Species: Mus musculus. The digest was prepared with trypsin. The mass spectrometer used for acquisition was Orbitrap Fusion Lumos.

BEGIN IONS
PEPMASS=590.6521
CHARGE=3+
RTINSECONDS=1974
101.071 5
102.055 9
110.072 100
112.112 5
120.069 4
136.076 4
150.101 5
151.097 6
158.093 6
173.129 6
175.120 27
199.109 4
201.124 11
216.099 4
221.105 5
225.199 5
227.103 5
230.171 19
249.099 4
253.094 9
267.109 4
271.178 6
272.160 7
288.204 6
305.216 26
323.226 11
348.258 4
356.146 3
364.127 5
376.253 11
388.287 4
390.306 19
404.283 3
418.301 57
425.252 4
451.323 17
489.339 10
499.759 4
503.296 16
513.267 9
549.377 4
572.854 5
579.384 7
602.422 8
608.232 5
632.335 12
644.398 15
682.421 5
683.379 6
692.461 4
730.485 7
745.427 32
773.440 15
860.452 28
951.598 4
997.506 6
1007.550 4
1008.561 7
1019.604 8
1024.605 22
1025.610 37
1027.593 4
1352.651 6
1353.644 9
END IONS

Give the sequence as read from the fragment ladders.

The precursor, m/z 590.6521 with charge state 3+, has neutral mass 1768.934 Da.

y ladder from the C-terminus, baseline water + proton = 19.018:
y1 175.120: +156.102 = R
y2 288.204: +113.084 = L/I
y4 503.296: +215.092 = possibly N + T, or Q + S (order not shown)
y5 632.335: +129.039 = E
y6 745.427: +113.092 = L/I
y7 860.452: +115.025 = D
y8 997.506: +137.054 = H
y ion 1352.651: +355.145 = a gap, left open
Delta (MH+ - last y): 417.29 = L/I with the terminal +304.21

b ions in order from the N-terminus, measured from a proton (1.007):
b1 418.301: +417.294 = L/I with the terminal +304.21
b3 644.398: +226.097 = possibly E + P (order not shown)
b4 773.440: +129.042 = E

Partial sequence: (tmtpro)-L[226.097]EHDLE[215.092]LR. Read L as L or I.

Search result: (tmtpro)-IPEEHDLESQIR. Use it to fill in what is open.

- PE: calculated 226.095, observed 226.097
- SQ: calculated 215.091, observed 215.092
Peptide mass: 1768.928 Da (calculated).

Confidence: very strong, 99%
Peak labels:
- 175.120: y1
- 288.204: y2
- 503.296: y4
- 632.335: y5
- 745.427: y6
- 860.452: y7
- 997.506: y8
- 1352.651: y11
- 418.301: b1
- 644.398: b3
- 773.440: b4
- 513.267: b6²⁺
- 158.093: y1-NH3
- 271.178: y2-NH3
- 390.306: a1
- 199.109: int(PE-CO)
- 216.099: int(SQ)
- 227.103: int(PE)
- 249.099: int(EH-H2O)
- 253.094: int(HD)
- 267.109: int(EH)
- 356.146: int(PEE)
- 608.232: int(PEEHD)
- 101.071: Imm-Q
- 102.055: Imm-E
- 110.072: Imm-H
- 305.216: intact tag
- 1353.644: y11 13C